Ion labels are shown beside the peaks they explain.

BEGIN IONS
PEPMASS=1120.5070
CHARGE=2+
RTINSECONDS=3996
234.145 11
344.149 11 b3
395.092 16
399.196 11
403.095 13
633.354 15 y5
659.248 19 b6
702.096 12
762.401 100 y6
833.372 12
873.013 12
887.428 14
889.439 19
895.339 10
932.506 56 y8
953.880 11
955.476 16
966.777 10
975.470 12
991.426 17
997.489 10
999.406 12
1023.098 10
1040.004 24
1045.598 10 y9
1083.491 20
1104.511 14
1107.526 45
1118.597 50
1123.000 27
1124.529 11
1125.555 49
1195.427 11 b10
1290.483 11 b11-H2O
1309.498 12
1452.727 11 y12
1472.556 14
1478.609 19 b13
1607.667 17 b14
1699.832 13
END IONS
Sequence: DIDAEDEEDYLGIEPFIEK
Conf.: 0.90
Modified residues: none; Calculated monoisotopic mass: 2239.0056 Da; Intensity explained: 36%; Bond coverage: 7 of 18; Observed mass: 2238.999 Da; Order not fixed by the main ion series: D1-D3, A4-D6, E8-Y10, G12-I13, P15-K19

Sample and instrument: The sample was sourced from Arabidopsis thaliana. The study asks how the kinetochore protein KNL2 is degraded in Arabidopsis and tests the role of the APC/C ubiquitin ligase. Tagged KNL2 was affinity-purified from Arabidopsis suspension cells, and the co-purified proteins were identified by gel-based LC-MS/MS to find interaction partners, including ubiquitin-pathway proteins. Conditions of this sample: extract: IgG bead affinity purification, in-gel tryptic digest. Proteins were digested with trypsin. Mass spectrometer: maXis.